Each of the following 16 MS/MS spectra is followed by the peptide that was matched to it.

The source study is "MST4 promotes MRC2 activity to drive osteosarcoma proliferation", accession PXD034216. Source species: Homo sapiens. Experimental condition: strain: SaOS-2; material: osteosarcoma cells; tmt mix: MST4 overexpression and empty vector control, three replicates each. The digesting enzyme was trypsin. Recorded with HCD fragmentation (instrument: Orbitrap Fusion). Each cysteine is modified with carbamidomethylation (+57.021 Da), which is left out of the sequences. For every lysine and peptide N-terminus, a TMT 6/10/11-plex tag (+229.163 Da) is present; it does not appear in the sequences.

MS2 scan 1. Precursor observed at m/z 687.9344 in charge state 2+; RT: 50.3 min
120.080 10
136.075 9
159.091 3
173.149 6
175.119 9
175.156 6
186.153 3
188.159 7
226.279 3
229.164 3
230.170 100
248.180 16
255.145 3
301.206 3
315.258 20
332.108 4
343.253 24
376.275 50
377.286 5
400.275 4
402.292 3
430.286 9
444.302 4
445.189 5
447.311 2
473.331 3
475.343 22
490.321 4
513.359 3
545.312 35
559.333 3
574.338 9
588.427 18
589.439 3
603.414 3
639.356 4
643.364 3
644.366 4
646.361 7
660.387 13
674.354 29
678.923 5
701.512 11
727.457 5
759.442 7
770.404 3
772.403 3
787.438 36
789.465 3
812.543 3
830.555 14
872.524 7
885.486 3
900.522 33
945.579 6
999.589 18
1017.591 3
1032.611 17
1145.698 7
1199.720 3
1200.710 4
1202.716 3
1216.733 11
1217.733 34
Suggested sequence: LSDELLVK (prob. 0.99)
Mods: only the fixed ones
Precursor mass error: +0.5 ppm
Matched intensity: 67%
Backbone bonds with an ion: 7 of 7
Species: Homo sapiens
Peaks accounted for:
ion	m/z
y1	376.275
y2	475.343
y3	588.427
y4	701.512
y5	830.555
y6	945.579
y7	1032.611
b1	343.253
b2	430.286
b3	545.312
b4	674.354
b5	787.438
b6	900.522
b7	999.589
y5-H2O	812.543
a1	315.258
a2	402.292
a4	646.361
a5	759.442
a6	872.524
prec-H2O^2	678.923
internal SDE	332.108
internal SDEL	445.189
tag ion	230.170

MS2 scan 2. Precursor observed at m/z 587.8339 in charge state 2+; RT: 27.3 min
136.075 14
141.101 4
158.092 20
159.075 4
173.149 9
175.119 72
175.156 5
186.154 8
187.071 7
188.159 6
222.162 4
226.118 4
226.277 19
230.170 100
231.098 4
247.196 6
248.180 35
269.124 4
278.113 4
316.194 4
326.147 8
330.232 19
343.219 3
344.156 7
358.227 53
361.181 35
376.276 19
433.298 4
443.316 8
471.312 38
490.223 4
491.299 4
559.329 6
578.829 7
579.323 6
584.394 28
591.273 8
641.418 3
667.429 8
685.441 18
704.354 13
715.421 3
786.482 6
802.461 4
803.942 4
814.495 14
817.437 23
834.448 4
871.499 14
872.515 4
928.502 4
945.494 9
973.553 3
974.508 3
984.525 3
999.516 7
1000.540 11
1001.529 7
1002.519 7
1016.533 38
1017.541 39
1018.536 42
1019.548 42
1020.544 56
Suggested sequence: QILTEGER (prob. 0.99)
Mods: only the fixed ones
Precursor mass error: -2.0 ppm
Matched intensity: 52%
Backbone bonds with an ion: 7 of 7
Species: Homo sapiens
Peaks accounted for:
ion	m/z
y1	175.119
y3	361.181
y4	490.223
y5	591.273
y6	704.354
y7	817.437
b1	358.227
b2	471.312
b3	584.394
b4	685.441
b6	871.499
b7	1000.540
y1-NH3	158.092
y3-NH3	344.156
b4-H2O	667.429
a1	330.232
a2	443.316
prec-H2O^2	578.829
prec-NH3^2	579.323
internal EG-CO	159.075
internal EG	187.071
internal TE	231.098
tag ion	230.170

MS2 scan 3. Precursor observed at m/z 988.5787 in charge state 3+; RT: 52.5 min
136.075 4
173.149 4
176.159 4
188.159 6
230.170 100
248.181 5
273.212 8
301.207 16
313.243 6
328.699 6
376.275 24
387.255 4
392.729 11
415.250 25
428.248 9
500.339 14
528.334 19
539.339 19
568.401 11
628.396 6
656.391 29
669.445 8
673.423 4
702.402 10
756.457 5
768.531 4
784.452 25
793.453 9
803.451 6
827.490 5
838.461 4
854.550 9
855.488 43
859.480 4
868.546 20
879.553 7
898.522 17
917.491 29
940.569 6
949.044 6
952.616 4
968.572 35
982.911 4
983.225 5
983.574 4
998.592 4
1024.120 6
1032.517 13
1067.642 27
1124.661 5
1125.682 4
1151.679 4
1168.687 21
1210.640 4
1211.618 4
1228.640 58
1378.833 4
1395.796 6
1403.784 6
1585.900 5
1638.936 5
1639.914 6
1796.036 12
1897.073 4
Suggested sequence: ANLQQAIVTPLKPVDNTYYK (prob. 0.99)
Mods: only the fixed ones
Precursor mass error: +1.4 ppm
Matched intensity: 83%
Backbone bonds with an ion: 17 of 19
Species: Homo sapiens
Peaks accounted for:
ion	m/z
y1	376.275
y2	539.339
y3	702.402
y4	803.451
y5	917.491
y6	1032.517
y8	1228.640
y9	1585.900
y9^2	793.453
y11	1796.036
y11^2	898.522
y12	1897.073
y12^2	949.044
b1	301.207
b2	415.250
b3	528.334
b4	656.391
b5	784.452
b6	855.488
b7	968.572
b8	1067.642
b9	1168.687
b11	1378.833
b12^2	868.546
b15^2	1024.120
y8-H2O	1210.640
y8-NH3	1211.618
b6-NH3	838.461
a1	273.212
a2	387.255
a3	500.339
a4	628.396
a5	756.457
a6	827.490
internal PLK	568.401
internal TPLK	669.445
internal PLKPVD	879.553
immonium Y	136.075
tag ion	230.170

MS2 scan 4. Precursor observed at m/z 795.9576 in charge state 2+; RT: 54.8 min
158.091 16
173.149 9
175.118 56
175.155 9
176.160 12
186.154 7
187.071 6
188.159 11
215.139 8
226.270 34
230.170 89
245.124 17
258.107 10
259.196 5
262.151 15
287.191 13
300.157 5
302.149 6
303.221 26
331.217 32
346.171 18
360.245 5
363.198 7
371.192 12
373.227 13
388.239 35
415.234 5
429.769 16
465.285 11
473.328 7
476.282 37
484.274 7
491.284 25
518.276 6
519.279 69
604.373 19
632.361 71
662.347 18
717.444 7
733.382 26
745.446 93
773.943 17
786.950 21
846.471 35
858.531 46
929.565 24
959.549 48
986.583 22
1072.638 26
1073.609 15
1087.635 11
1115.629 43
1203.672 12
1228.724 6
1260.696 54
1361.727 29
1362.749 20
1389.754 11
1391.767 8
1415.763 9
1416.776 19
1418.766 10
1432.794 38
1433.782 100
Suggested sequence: TGMILLAGEITSR (prob. 0.99)
Mods: only the fixed ones
Precursor mass error: -0.5 ppm
Matched intensity: 69%
Backbone bonds with an ion: 12 of 12
Species: Homo sapiens
Peaks accounted for:
ion	m/z
y1	175.118
y2	262.151
y3	363.198
y4	476.282
y6	662.347
y7	733.382
y8	846.471
y9	959.549
y10	1072.638
y11	1203.672
y12	1260.696
b1	331.217
b2	388.239
b3	519.279
b4	632.361
b5	745.446
b6	858.531
b7	929.565
b8	986.583
b9	1115.629
b10	1228.724
y1-NH3	158.091
y2-NH3	245.124
y3-NH3	346.171
a1	303.221
a2	360.245
a3	491.284
a9	1087.635
prec-H2O^2	786.950
internal GE	187.071
internal IT	215.139
internal AGE	258.107
internal GEI	300.157
internal LAGE	371.192
internal GMIL	415.234
tag ion	230.170

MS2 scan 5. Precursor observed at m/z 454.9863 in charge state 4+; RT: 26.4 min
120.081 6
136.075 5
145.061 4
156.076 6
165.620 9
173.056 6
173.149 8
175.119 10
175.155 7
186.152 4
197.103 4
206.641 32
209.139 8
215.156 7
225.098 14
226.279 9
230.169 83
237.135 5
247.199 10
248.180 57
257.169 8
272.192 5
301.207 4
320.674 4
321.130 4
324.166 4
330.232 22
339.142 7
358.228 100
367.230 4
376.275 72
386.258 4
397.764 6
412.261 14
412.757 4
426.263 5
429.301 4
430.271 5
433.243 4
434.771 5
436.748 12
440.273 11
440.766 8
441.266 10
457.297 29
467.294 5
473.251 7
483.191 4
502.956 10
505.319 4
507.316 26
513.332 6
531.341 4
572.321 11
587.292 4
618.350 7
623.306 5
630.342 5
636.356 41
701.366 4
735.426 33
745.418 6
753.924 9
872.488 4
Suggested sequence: QVDGDNSHVEMK (prob. 0.99)
Mods: only the fixed ones
Precursor mass error: -1.6 ppm
Matched intensity: 61%
Backbone bonds with an ion: 8 of 11
Species: Homo sapiens
Peaks accounted for:
ion	m/z
y1	376.275
y2	507.316
y3	636.356
y4	735.426
y5	872.488
y5^2	436.748
y9^2	623.306
b1	358.228
b2	457.297
b3	572.321
y3-H2O	618.350
b2-NH3	440.273
a1	330.232
a2	429.301
internal DG-CO	145.061
internal DG	173.056
internal SH-CO	197.103
internal HV-CO	209.139
internal SH	225.098
internal HV	237.135
internal NSH-H2O	321.130
internal SHV	324.166
internal NSH	339.142
tag ion	230.169

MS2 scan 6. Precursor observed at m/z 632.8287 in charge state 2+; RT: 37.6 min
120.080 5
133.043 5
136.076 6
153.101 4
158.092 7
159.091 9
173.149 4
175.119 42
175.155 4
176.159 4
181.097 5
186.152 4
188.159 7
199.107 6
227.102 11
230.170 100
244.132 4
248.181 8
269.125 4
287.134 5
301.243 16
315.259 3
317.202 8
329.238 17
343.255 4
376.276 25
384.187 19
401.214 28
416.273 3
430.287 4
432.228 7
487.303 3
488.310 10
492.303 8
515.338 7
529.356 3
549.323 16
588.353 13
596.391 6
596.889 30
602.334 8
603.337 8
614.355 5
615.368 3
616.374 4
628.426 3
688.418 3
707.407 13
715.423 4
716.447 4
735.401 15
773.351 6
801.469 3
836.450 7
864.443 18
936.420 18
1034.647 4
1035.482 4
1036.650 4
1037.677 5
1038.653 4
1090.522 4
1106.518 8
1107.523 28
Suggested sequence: VYGWEPER (prob. 0.99)
Mods: only the fixed ones
Precursor mass error: -1.8 ppm
Matched intensity: 53%
Backbone bonds with an ion: 6 of 7
Species: Homo sapiens
Peaks accounted for:
ion	m/z
y1	175.119
y3	401.214
y6	773.351
y7	936.420
b1	329.238
b2	492.303
b3	549.323
b4	735.401
b5	864.443
y1-NH3	158.092
y2-NH3	287.134
y3-NH3	384.187
a1	301.243
a4	707.407
a5	836.450
immonium Y	136.076
immonium W	159.091
tag ion	230.170

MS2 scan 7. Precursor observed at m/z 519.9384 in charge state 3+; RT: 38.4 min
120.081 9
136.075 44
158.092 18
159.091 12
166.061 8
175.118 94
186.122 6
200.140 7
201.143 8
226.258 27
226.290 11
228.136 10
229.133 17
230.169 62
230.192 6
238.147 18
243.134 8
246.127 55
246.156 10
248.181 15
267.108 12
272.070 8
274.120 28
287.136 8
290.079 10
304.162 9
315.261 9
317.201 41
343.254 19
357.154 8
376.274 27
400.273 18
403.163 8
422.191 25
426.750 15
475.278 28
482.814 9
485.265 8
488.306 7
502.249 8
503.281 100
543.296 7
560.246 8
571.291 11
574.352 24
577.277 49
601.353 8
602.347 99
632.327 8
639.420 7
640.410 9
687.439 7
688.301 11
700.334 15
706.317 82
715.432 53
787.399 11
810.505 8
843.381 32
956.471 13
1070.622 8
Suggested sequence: SWVLHECLER (prob. 0.99)
Mods: only the fixed ones
Precursor mass error: -2.5 ppm
Matched intensity: 71%
Backbone bonds with an ion: 9 of 9
Species: Homo sapiens
Peaks accounted for:
ion	m/z
y1	175.118
y2	304.162
y4	577.277
y5	706.317
y6	843.381
y6^2	422.191
y7	956.471
b1	317.201
b2	503.281
b3	602.347
b4	715.432
b5^2	426.750
b7^2	571.291
y1-NH3	158.092
y2-NH3	287.136
y4-NH3	560.246
y5-H2O	688.301
b2-H2O	485.265
a2	475.278
a3	574.352
a4	687.439
internal LE	243.134
internal CL-CO	246.127
internal HE	267.108
internal EC-H2O	272.070
internal CL	274.120
internal EC	290.079
internal ECL	403.163
immonium W	159.091
tag ion	230.169

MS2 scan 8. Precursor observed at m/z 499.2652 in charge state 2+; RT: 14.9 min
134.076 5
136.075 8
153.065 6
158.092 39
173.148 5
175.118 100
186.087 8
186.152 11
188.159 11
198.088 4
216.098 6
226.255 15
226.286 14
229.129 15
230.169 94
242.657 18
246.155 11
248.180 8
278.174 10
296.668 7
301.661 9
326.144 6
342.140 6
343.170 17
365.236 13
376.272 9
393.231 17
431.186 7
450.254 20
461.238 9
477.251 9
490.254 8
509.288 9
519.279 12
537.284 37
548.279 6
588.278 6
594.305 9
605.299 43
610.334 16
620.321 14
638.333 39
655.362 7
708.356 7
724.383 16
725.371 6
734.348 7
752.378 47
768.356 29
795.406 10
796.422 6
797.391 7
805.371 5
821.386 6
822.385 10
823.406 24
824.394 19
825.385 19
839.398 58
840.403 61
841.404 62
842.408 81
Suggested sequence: YGSTNAR (prob. 0.99)
Mods: only the fixed ones
Precursor mass error: -3.3 ppm
Matched intensity: 52%
Backbone bonds with an ion: 6 of 6
Species: Homo sapiens
Peaks accounted for:
ion	m/z
y1	175.118
y2	246.155
y5	548.279
y6	605.299
b1	393.231
b2	450.254
b3	537.284
b4	638.333
b5	752.378
b6	823.406
y1-NH3	158.092
y2-NH3	229.129
y3-NH3	343.170
y6-NH3	588.278
b3-H2O	519.279
b4-H2O	620.321
a1	365.236
a3	509.288
a4	610.334
a5	724.383
prec-H2O^2	490.254
internal NA	186.087
internal TN-H2O	198.088
internal TN	216.098
immonium Y	136.075
tag ion	230.169

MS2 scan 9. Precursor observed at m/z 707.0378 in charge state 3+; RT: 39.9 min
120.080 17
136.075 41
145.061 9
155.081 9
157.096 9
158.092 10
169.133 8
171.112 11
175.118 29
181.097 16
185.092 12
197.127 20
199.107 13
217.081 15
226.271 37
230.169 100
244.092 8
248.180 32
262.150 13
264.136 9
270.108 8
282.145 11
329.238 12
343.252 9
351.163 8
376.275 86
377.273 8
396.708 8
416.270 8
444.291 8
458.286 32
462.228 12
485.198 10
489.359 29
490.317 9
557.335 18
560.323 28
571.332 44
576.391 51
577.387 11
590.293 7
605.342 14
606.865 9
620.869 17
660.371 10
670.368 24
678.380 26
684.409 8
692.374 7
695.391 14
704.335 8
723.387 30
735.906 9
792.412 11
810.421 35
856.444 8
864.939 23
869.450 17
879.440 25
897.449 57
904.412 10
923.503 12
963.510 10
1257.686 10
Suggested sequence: VSSGYSSPTTSEMSIK (prob. 0.99)
Mods: only the fixed ones
Precursor mass error: -0.2 ppm
Matched intensity: 45%
Backbone bonds with an ion: 10 of 15
Species: Homo sapiens
Peaks accounted for:
ion	m/z
y1	376.275
y2	489.359
y3	576.391
y6	923.503
b1	329.238
b2	416.270
b4	560.323
b5	723.387
b6	810.421
b7	897.449
b6-H2O	792.412
b7-H2O	879.440
a5	695.391
a7	869.450
immonium Y	136.075
tag ion	230.169

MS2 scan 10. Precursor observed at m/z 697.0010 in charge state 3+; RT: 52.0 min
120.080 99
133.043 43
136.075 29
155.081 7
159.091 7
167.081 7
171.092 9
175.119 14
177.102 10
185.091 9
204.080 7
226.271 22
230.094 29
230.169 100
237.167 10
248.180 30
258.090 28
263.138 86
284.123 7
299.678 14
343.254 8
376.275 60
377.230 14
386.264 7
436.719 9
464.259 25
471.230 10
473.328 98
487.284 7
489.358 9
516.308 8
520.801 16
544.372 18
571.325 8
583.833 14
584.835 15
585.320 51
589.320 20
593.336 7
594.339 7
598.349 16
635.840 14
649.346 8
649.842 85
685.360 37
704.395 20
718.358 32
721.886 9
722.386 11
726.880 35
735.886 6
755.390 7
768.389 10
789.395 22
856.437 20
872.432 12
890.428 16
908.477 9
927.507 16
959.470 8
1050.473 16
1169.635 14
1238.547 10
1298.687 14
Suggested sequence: FPDEATCMGFCAPK (prob. 0.99)
Mods: only the fixed ones
Precursor mass error: -3.5 ppm
Matched intensity: 38%
Backbone bonds with an ion: 8 of 13
Species: Homo sapiens
Peaks accounted for:
ion	m/z
y1	376.275
y2	473.328
y2^2	237.167
y4	704.395
y6	908.477
b3	589.320
b4	718.358
b5	789.395
b7	1050.473
b6-H2O	872.432
immonium F	120.080
immonium C(cam)	133.043
tag ion	230.169

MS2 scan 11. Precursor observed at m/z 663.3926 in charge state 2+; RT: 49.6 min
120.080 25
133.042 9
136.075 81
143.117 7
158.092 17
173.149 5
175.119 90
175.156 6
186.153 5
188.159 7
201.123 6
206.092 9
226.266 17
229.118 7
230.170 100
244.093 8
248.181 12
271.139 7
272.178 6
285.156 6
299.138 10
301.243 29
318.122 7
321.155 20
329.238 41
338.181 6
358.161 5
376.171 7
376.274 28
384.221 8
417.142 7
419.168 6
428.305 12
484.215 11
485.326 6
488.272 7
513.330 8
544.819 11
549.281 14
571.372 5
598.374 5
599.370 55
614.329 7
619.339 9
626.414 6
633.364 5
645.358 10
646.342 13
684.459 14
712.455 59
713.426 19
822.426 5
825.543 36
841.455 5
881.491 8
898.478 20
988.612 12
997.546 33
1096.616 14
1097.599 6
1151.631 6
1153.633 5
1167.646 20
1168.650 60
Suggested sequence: VVGNLLYYR (prob. 0.99)
Mods: only the fixed ones
Precursor mass error: +0.0 ppm
Matched intensity: 60%
Backbone bonds with an ion: 8 of 8
Species: Homo sapiens
Peaks accounted for:
ion	m/z
y1	175.119
y2	338.181
y4	614.329
y6	841.455
y7	898.478
y8	997.546
b1	329.238
b2	428.305
b3	485.326
b4	599.370
b5	712.455
b6	825.543
y1-NH3	158.092
y2-NH3	321.155
y3-NH3	484.215
a1	301.243
a4	571.372
a5	684.459
internal VGN	271.139
internal GNL	285.156
internal VGNL	384.221
immonium Y	136.075
tag ion	230.170

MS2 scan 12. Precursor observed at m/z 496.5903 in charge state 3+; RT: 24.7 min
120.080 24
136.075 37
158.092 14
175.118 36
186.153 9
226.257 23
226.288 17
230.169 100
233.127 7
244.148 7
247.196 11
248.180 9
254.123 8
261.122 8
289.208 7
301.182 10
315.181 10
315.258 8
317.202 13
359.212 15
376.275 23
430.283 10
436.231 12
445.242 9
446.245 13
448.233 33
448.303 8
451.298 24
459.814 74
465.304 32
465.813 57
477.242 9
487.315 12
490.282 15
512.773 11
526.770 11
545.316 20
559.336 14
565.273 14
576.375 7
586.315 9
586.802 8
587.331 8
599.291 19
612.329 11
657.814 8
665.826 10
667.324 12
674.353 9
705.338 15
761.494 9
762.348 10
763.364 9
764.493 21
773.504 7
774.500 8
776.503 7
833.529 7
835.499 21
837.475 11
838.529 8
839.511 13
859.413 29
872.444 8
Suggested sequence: ENRPYYFNR (prob. 0.99)
Mods: only the fixed ones
Precursor mass error: -2.0 ppm
Matched intensity: 34%
Backbone bonds with an ion: 6 of 8
Species: Homo sapiens
Peaks accounted for:
ion	m/z
y1	175.118
y3	436.231
y4	599.291
y5	762.348
y6	859.413
y8^2	565.273
b1	359.212
b3^2	315.181
b5^2	445.242
b6^2	526.770
y1-NH3	158.092
b3-NH3	612.329
b5-NH3	872.444
immonium F	120.080
immonium Y	136.075
tag ion	230.169

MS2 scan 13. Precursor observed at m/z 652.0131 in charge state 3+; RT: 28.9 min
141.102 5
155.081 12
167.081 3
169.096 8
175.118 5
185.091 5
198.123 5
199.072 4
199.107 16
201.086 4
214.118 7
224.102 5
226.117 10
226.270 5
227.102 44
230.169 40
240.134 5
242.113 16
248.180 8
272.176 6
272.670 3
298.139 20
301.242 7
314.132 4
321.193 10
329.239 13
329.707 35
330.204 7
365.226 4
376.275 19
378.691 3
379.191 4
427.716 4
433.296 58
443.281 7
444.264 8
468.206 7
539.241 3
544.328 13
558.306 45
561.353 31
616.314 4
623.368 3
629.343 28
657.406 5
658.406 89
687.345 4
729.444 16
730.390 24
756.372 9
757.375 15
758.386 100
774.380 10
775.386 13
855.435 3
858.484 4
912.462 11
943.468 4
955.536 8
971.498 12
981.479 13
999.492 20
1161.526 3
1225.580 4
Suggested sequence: VNDAEPGSPEAPQGK (prob. 0.99)
Mods: only the fixed ones
Precursor mass error: -1.8 ppm
Matched intensity: 86%
Backbone bonds with an ion: 14 of 14
Species: Homo sapiens
Peaks accounted for:
ion	m/z
y1	376.275
y2	433.296
y3	561.353
y4	658.406
y4^2	329.707
y5	729.444
y5^2	365.226
y6	858.484
y7	955.536
y13^2	756.372
b1	329.239
b2	443.281
b3	558.306
b4	629.343
b5	758.386
b6	855.435
b7	912.462
b8	999.492
b10	1225.580
y3-NH3	544.328
y3-NH3^2	272.670
y4-NH3^2	321.193
b8-H2O	981.479
a1	301.242
a5	730.390
a8	971.498
internal AP-CO	141.102
internal PG	155.081
internal SP-H2O	167.081
internal AP	169.096
internal SP	185.091
internal PQ-CO	198.123
internal EP-CO	199.107
internal AE	201.086
internal PGS-H2O	224.102
internal PQ	226.117
internal EP	227.102
internal PGS	242.113
internal AEP	298.139
internal SPE	314.132
internal PGSPE	468.206
internal PGSPEA	539.241
tag ion	230.169

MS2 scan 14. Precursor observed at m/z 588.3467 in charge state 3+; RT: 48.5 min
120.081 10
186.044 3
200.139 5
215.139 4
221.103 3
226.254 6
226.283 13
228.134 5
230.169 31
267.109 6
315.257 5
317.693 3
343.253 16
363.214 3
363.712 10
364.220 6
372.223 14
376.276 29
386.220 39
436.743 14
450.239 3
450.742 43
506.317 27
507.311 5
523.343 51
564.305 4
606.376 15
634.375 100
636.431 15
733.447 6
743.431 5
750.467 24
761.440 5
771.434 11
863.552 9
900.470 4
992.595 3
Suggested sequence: LYQHEINLFK (prob. 0.99)
Mods: only the fixed ones
Precursor mass error: -0.0 ppm
Matched intensity: 82%
Backbone bonds with an ion: 9 of 9
Species: Homo sapiens
Peaks accounted for:
ion	m/z
y1	376.276
y2	523.343
y3	636.431
y4	750.467
y5	863.552
y6	992.595
b1	343.253
b2	506.317
b3	634.375
b4	771.434
b4^2	386.220
b5	900.470
b5^2	450.742
b7^2	564.305
y4-NH3	733.447
a1	315.257
a3	606.376
internal IN-CO	200.139
internal IN	228.134
internal HE	267.109
immonium F	120.081
tag ion	230.169

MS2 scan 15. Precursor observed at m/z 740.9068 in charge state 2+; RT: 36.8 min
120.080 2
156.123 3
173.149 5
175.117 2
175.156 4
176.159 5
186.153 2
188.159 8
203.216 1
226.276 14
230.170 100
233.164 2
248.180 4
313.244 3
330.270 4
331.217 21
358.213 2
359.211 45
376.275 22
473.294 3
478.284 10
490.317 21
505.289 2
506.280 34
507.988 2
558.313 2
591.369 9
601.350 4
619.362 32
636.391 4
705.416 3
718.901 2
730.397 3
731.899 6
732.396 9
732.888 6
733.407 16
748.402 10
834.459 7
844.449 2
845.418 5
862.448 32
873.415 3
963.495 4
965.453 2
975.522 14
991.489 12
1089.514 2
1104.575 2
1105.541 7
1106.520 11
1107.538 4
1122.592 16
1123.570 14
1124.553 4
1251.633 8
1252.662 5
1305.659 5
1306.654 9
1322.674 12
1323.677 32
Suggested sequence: EFLNEENK (prob. 0.99)
Mods: only the fixed ones
Precursor mass error: +1.0 ppm
Matched intensity: 70%
Backbone bonds with an ion: 7 of 7
Species: Homo sapiens
Peaks accounted for:
ion	m/z
y1	376.275
y2	490.317
y4	748.402
y6	975.522
y7	1122.592
b1	359.211
b2	506.280
b3	619.362
b4	733.407
b5	862.448
b6	991.489
b7	1105.541
y2-NH3	473.294
y4-H2O	730.397
y7-H2O	1104.575
b3-H2O	601.350
b5-NH3	845.418
a1	331.217
a2	478.284
a3	591.369
a4	705.416
a5	834.459
a6	963.495
prec-H2O^2	731.899
prec-NH3^2	732.396
immonium F	120.080
tag ion	230.170

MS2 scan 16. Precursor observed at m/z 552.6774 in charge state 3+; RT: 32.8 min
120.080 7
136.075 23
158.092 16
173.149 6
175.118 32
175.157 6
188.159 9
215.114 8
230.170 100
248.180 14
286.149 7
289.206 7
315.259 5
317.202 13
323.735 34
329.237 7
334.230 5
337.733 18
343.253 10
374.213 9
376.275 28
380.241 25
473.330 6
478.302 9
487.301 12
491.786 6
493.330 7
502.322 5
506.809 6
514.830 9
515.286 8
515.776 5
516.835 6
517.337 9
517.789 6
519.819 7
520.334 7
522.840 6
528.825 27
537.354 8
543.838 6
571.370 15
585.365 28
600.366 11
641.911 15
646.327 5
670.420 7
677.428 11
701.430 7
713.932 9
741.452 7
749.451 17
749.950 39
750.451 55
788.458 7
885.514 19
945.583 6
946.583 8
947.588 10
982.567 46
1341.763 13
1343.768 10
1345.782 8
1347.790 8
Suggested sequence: SKPPSTLLAAGR (prob. 0.99)
Mods: only the fixed ones
Precursor mass error: -1.9 ppm
Matched intensity: 46%
Backbone bonds with an ion: 10 of 11
Species: Homo sapiens
Peaks accounted for:
ion	m/z
y1	175.118
y4	374.213
y5	487.301
y7	701.430
y8	788.458
y9	885.514
y10	982.567
y10^2	491.786
y11^2	670.420
b1	317.202
b2^2	337.733
b5^2	478.302
b6^2	528.825
b7^2	585.365
b8^2	641.911
b9^2	677.428
b11^2	741.452
y1-NH3	158.092
y2-NH3	215.114
y3-NH3	286.149
b6-H2O^2	519.819
a1	289.206
tag ion	230.170